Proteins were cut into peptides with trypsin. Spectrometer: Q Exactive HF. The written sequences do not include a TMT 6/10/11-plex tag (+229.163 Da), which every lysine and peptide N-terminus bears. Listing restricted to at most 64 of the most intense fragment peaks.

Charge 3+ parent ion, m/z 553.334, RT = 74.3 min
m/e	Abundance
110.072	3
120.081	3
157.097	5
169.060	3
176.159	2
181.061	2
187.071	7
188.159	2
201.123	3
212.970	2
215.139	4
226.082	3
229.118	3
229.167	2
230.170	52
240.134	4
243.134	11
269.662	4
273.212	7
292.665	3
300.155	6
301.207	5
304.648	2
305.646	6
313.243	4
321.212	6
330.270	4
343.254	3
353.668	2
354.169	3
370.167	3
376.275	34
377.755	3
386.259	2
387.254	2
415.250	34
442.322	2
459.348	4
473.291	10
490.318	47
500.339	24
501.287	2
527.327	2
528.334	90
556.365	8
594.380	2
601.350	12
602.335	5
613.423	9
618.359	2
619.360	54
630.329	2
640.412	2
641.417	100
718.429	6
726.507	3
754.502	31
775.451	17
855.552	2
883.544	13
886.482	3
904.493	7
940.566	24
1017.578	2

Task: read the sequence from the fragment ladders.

Precursor: m/z 553.334; charge: 3+; neutral mass: 1656.980 Da.

y-ion series, C-terminus onward, starting at 19.018 (water plus a proton):
y1 376.275: +357.257 = K(+229.16)
y2 490.318: +114.043 = N
y3 619.360: +129.042 = E
y4 718.429: +99.069 = V
y5 775.451: +57.022 = G
y6 904.493: +129.042 = E
y7 1017.578: +113.085 = L/I
Last y -> MH+ (whole peptide): 640.41 = a gap of unknown composition

We read the b series from the N-terminus, starting from a proton (1.007):
b1 301.207: +300.200 = A with the terminal +229.16
b2 415.250: +114.043 = N
b3 528.334: +113.084 = L/I
b4 641.417: +113.083 = L/I
b5 754.502: +113.085 = L/I
b6 883.544: +129.042 = E
b7 940.566: +57.022 = G

Answer: the peptide is ANLLLEGVENK, with calculated mass 1656.982 Da. The mass differences alone cannot distinguish L from I.

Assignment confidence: 0.99
Fragment assignments:
mz,ion
376.275,y1
490.318,y2
619.360,y3
718.429,y4
775.451,y5
904.493,y6
1017.578,y7
301.207,b1
415.250,b2
528.334,b3
641.417,b4
754.502,b5
883.544,b6
940.566,b7
473.291,y2-NH3
601.350,y3-H2O
602.335,y3-NH3
886.482,y6-H2O
273.212,a1
387.254,a2
500.339,a3
613.423,a4
726.507,a5
855.552,a6
157.097,GV internal
169.060,EG-H2O internal
187.071,EG internal
201.123,VE-CO internal
215.139,LE-CO internal
229.118,VE internal
243.134,LE internal
300.155,LEG internal
230.170,intact tag